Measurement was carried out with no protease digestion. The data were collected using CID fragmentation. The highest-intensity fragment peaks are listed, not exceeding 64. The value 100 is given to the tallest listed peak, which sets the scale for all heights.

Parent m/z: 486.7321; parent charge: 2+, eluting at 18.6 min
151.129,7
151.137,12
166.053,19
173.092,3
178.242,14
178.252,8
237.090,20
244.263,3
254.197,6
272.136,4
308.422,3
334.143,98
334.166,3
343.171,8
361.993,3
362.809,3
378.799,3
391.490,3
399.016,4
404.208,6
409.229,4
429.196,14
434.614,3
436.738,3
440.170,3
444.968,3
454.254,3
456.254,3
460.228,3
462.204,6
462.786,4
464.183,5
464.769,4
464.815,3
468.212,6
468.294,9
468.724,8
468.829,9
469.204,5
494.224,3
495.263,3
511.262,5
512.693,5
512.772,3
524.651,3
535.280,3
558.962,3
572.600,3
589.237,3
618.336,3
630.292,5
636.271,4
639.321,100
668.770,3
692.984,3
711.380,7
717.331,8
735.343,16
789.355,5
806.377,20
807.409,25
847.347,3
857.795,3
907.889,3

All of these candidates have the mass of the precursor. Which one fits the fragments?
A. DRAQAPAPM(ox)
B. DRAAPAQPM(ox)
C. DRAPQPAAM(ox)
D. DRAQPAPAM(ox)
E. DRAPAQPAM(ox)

Best fit: E

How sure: 99%
Fragment assignments: 166.053 = y_1; 173.092 = y_2-CH4SO; 237.090 = y_2; 272.136 = b_2; 334.143 = y_3; 343.171 = b_3; 404.208 = b_8++; 462.204 = y_4; 511.262 = b_5; 630.292 = y_6; 639.321 = b_6; 807.409 = b_8